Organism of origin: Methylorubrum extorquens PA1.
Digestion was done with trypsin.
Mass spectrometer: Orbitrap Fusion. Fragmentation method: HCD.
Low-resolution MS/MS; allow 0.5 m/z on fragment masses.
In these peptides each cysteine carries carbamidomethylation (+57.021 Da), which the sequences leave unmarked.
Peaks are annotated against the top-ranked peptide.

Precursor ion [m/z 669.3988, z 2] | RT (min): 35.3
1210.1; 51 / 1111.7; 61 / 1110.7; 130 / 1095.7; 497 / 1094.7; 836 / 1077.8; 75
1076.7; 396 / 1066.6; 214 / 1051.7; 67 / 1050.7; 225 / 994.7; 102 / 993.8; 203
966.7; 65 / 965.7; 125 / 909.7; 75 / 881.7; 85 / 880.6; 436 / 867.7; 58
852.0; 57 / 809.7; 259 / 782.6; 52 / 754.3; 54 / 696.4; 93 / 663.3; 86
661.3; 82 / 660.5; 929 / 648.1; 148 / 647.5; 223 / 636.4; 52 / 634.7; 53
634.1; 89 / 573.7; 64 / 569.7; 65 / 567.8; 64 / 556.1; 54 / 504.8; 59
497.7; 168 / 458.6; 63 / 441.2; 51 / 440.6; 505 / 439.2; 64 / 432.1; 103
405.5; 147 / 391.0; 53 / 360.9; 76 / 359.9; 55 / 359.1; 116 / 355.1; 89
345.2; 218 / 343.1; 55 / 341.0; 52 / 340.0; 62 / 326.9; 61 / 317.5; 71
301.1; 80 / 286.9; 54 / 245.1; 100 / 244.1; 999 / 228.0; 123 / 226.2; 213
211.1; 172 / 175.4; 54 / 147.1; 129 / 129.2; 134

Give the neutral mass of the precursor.
1336.783 Da, the result of (m/z minus 1.00728) times 2.

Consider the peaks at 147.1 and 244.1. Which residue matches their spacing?
Gap 97.0: proline (P), residue mass 97.1.

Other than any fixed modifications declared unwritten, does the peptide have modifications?
The answer is no.

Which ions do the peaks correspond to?
| m/z | ion |
|---|---|
| 147.1 | y1 |
| 244.1 | y2 |
| 345.2 | y3 |
| 1110.7 | y11 |
| 556.1 | y11++ |
| 634.1 | y12++ |
| 228.0 | b2 |
| 439.2 | b4 |
| 696.4 | b7 |
| 809.7 | b8 |
| 405.5 | b8++ |
| 880.6 | b9 |
| 440.6 | b9++ |
| 993.8 | b10 |
| 1094.7 | b11 |
| 129.2 | y1-H2O |
| 226.2 | y2-H2O |
| 211.1 | b2-NH3 |
| 1076.7 | b11-H2O |
| 965.7 | a10 |
| 1066.6 | a11 |
| 660.5 | precursor-H2O++ |
| 881.7 | b9 isotope |
| 994.7 | b10 isotope |
| 1077.8 | b11-H2O isotope |
| 1095.7 | b11 isotope |
| 1111.7 | y11 isotope |

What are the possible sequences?
ARPNASVIALTPK
Confidence: 0.99